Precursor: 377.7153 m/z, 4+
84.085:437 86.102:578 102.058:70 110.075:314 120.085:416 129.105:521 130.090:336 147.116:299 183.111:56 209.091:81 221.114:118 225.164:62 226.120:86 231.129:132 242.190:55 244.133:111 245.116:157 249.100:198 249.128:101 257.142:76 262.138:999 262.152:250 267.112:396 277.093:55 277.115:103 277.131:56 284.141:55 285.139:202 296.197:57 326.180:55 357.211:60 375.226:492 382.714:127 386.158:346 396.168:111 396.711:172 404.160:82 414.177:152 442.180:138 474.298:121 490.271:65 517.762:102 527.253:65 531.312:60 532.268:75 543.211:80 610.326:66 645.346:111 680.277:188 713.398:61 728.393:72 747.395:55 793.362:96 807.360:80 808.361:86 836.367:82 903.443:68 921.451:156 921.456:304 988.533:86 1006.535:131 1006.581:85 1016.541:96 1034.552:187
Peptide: LKHEHFELVLDK [0.99]
Mods: none | Monoisotopic mass: 1506.8195 Da | Residues the ladder does not order: L1-K2, H3-H5, D11-K12
Fragment matches:
225.164,b2-NH3
242.190,b2
244.133,y2-H2O
245.116,y2-NH3
262.138,y2
357.211,y3-H2O
375.226,y3
396.168,internal EHF-H2O
396.711,b6(2+)
414.177,internal EHF
474.298,y4
490.271,b4-H2O
532.268,internal KHEH
645.346,b5
903.443,b7-H2O
921.456,b7
1016.541,b8-H2O
1034.552,b8

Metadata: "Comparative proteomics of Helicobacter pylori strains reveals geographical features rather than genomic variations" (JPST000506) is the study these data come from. Recorded for this sample: organism: Helicobacter pylori. The protease here was trypsin.